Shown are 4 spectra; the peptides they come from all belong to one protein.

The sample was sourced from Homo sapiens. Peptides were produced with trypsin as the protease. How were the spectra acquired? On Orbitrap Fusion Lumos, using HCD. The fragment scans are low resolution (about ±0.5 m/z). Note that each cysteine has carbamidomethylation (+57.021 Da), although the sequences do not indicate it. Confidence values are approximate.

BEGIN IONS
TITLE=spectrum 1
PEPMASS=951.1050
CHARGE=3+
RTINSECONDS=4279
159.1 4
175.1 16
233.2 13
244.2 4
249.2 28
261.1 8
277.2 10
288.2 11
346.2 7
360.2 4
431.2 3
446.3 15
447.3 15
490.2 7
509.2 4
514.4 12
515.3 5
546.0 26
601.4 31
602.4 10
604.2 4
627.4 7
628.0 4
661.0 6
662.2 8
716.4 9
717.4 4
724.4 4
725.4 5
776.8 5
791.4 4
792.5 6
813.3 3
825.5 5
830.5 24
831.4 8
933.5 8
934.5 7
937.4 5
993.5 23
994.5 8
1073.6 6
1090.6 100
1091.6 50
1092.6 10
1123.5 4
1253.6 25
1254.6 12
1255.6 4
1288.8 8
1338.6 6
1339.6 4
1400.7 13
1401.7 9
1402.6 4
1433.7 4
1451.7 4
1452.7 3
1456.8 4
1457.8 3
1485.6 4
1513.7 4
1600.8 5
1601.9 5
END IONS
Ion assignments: 175.1 -> y1+ +R, 288.2 -> y2+ +L, 514.4 -> y4+ +PE, 601.4 -> y5+ +S, 716.4 -> y6+ +D, 830.5 -> y7+ +N, 993.5 -> y8+ +Y, 1090.6 -> y9+ +P, 546.0 -> y9++, 1253.6 -> y10+ +Y, 627.4 -> y10++, 1400.7 -> y11+ +F, 1513.7 -> y12+ +L, 1600.8 -> y13+ +S, 277.2 -> b2+ +LY, 937.4 -> b7+, 1123.5 -> b9+ +AD, 1338.6 -> b11+ +KS, 1451.7 -> b12+ +L, 813.3 -> y7-NH3+, 1073.6 -> y9-NH3+, 360.2 -> b3-H2O+, 604.2 -> b5-H2O+, 661.0 -> b11-H2O++, 1433.7 -> b12-H2O+, 249.2 -> a2+, 159.1 -> imm(W), 515.3 -> y4+ isotope, 602.4 -> y5+ isotope, 831.4 -> y7+ isotope, 994.5 -> y8+ isotope, 1091.6 -> y9+ isotope, 1254.6 -> y10+ isotope, 1339.6 -> b11+ isotope, 1401.7 -> y11+ isotope, 1452.7 -> b12+ isotope, 1601.9 -> y13+ isotope
Hits:
1. LYTEDWEADKSLFYPYNDSPELR	99%

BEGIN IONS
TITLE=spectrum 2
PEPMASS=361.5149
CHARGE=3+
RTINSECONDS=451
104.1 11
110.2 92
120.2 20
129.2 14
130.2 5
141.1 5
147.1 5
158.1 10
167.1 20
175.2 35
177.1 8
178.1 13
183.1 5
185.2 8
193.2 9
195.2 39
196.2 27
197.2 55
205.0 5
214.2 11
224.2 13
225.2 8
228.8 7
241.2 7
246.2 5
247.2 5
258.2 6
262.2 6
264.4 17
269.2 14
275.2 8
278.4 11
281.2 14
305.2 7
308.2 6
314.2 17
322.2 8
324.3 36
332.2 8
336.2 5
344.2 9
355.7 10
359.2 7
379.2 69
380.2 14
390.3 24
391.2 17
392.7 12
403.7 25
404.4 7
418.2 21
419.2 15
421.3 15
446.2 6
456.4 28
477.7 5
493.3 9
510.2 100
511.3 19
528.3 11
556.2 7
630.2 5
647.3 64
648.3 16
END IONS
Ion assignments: 175.2 -> y1+ +R, 322.2 -> y2+ +F, 379.2 -> y3+ +G, 510.2 -> y4+ +M, 647.3 -> y5+ +H, 324.3 -> y5++, 392.7 -> y6++ +H, 421.3 -> y7++ +G, 477.7 -> y8++ +L, 158.1 -> y1-NH3+, 305.2 -> y2-NH3+, 224.2 -> b2-H2O+, 278.4 -> b5-H2O++, 214.2 -> a2+, 281.2 -> b3-H2O+ or y7+++, 355.7 -> prec-H2O+++, 104.1 -> imm(M), 110.2 -> imm(H), 120.2 -> imm(F), 380.2 -> y3+ isotope, 511.3 -> y4+ isotope, 648.3 -> y5+ isotope
Hits:
1. QLGHHMGFR	99%

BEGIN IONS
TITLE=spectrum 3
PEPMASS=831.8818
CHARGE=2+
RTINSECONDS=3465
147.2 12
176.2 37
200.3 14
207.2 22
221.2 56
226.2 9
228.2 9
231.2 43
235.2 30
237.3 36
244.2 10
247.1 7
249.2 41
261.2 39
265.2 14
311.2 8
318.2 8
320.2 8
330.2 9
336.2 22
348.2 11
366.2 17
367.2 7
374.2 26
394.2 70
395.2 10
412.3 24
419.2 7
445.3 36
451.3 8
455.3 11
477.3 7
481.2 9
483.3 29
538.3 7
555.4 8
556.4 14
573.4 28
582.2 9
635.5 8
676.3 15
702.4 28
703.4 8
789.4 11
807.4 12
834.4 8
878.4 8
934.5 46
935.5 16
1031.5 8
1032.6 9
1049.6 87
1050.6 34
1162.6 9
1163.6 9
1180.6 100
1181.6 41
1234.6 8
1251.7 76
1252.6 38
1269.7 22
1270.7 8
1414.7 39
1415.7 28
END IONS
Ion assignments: 147.2 -> y1+ +K, 261.2 -> y2+ +N, 374.2 -> y3+ +L, 445.3 -> y4+ +A, 573.4 -> y5+ +Q, 702.4 -> y6+ +E, 934.5 -> y8+ +TM, 1049.6 -> y9+ +D, 1180.6 -> y10+ +M, 1251.7 -> y11+ +A, 1414.7 -> y12+ +Y, 249.2 -> b2+ +FT, 412.3 -> b3+ +Y, 483.3 -> b4+ +A, 244.2 -> y2-NH3+, 555.4 -> y5-H2O+, 556.4 -> y5-NH3+, 1031.5 -> y9-H2O+, 1032.6 -> y9-NH3+, 1162.6 -> y10-H2O+, 1234.6 -> y11-NH3+, 231.2 -> b2-H2O+, 394.2 -> b3-H2O+, 221.2 -> a2+, 455.3 -> a4+, 395.2 -> b3-H2O+ isotope, 703.4 -> y6+ isotope, 935.5 -> y8+ isotope, 1050.6 -> y9+ isotope, 1181.6 -> y10+ isotope, 1252.6 -> y11+ isotope, 1415.7 -> y12+ isotope
Hits:
1. FTYAMDTMEQALNK	99%

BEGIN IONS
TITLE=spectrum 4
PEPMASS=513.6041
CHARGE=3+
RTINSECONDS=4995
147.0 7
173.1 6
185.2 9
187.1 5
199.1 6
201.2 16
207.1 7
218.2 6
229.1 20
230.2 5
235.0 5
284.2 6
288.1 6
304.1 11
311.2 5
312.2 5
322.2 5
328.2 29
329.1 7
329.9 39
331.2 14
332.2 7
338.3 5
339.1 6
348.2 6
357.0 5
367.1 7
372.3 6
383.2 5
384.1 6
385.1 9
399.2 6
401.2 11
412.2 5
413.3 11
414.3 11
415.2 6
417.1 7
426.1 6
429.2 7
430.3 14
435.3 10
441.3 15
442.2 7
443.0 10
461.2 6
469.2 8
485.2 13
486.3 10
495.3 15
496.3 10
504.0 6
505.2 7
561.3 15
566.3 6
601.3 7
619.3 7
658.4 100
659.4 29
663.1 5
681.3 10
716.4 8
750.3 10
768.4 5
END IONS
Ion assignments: 147.0 -> y1+ +K, 331.2 -> y3+ +LA, 430.3 -> y4+ +V, 561.3 -> y5+ +M, 658.4 -> y6+ +P, 329.9 -> y6++, 322.2 -> b3+ +FSS, 435.3 -> b4+ +L, 566.3 -> b5+ +M, 681.3 -> b6+ +D, 768.4 -> b7+ +S, 385.1 -> b7++, 441.3 -> b8++ +I, 201.2 -> y2-NH3+, 413.3 -> y4-NH3+, 304.1 -> b3-H2O+, 750.3 -> b7-H2O+, 207.1 -> a2+, 659.4 -> y6+ isotope
Hits:
1. FSSLMDSIPMVLAK	99%

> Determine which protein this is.
Nebulin (NEB, P20929).